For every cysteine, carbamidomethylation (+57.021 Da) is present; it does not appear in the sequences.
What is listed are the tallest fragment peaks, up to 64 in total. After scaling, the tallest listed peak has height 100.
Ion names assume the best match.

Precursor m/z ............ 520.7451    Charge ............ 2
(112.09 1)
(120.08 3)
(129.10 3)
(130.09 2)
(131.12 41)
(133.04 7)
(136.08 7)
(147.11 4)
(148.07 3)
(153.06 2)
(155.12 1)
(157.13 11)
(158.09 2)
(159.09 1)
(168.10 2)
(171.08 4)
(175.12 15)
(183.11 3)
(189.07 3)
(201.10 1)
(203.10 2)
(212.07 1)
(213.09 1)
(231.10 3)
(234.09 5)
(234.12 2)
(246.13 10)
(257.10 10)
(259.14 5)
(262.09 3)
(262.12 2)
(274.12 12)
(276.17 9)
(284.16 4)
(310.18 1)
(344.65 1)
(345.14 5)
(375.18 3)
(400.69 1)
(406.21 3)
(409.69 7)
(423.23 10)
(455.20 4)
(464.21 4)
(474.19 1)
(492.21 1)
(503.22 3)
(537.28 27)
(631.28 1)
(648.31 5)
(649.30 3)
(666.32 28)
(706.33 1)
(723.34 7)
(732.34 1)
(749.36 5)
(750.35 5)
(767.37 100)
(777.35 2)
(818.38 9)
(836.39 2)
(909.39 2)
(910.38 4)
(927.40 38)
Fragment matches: immonium R-NH3 = 112.09; immonium F = 120.08; immonium C(cam) = 133.04; y1-NH3 = 158.09; y1 = 175.12; internal TE-CO = 203.10; internal TE-H2O = 213.09; internal TE = 231.10; internal CT-CO = 234.09; internal NF-CO = 234.12; a2 = 246.13; y2-NH3 = 259.14; internal CT = 262.09; internal NF = 262.12; b2 = 274.12; y2 = 276.17; internal TEN = 345.14; y6-H2O(2+) = 375.18; y3-NH3 = 406.21; y3 = 423.23; y7-H2O(2+) = 455.20; y7(2+) = 464.21; internal TENF = 492.21; y4 = 537.28; y5-H2O = 648.31; y5-NH3 = 649.30; y5 = 666.32; y6-H2O = 749.36; y6 = 767.37; y7-H2O = 909.39; y7-NH3 = 910.38; y7 = 927.40
Leading candidate: LCTENFTR (high, 99%)
Chemical formula: C43H69N13O15S | Calculated monoisotopic mass: 1039.4757 Da | Precursor neutral mass: 1039.476 Da

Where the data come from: Dissociation method: HCD. Sample: chemically synthesised peptides.